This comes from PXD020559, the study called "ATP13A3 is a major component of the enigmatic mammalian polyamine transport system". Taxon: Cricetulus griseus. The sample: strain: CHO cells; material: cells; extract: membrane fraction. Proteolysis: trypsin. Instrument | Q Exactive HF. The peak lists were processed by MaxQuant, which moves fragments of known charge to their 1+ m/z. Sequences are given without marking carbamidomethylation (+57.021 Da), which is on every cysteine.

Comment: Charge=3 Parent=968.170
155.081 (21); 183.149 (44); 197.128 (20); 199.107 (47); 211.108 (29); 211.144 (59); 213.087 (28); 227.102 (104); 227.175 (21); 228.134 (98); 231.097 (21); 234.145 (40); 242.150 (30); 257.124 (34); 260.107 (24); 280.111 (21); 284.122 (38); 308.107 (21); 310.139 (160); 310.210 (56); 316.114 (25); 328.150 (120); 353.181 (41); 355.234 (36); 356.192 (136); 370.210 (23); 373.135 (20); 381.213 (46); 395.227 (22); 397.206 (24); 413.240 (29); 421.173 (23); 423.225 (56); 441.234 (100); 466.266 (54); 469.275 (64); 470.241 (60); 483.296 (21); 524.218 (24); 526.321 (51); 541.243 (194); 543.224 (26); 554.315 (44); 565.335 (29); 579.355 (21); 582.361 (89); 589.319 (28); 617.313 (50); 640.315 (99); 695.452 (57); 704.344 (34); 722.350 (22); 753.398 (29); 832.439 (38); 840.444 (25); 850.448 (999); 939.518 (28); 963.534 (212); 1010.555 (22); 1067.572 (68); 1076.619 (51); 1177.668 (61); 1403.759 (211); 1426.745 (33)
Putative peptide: VQQILIDEAGMATEPETLIPLVCFSK (99%)
Molecular formula: C129H212N30O41S2; Bond coverage: 18 of 25; Observed mass: 2901.488 Da
Interpreted peaks: 850.448 -> y(7), 963.534 -> y(8), 1403.759 -> y(12), 541.243 -> y(4), 310.139 -> internal TEP-H2O, 356.192 -> b(3), 328.150 -> internal TEP, 227.102 -> internal EP, 441.234 -> internal PETL, 640.315 -> y(5), 228.134 -> b(2), 582.361 -> b(5), 1067.572 -> b(10), 469.275 -> b(4), 1177.668 -> y(10), 470.241 -> internal PLVC, 211.144 -> internal IP, 695.452 -> b(6), 310.210 -> internal PLV, 1076.619 -> y(9), 617.313 -> internal PLVCF, 199.107 -> internal EP-CO, 381.213 -> y(3), 554.315 -> internal PETLI, 183.149 -> internal IP-CO, 234.145 -> y(2), 832.439 -> y(7)-H2O, 355.234 -> internal QIL, 257.124 -> internal QQ, 704.344 -> internal PLVCFS, 242.150 -> internal QI, 211.108 -> b(2)-NH3, 753.398 -> y(6), 565.335 -> b(5)-NH3, 939.518 -> b(8), 213.087 -> internal TE-H2O, 316.114 -> internal DEA, 260.107 -> internal VC, 524.218 -> y(4)-NH3, 370.210 -> internal QQI, 1010.555 -> b(9), 308.107 -> internal CF, 231.097 -> internal TE, 483.296 -> internal QQIL, 280.111 -> internal CF-CO, 227.175 -> internal IL, 373.135 -> internal DEAG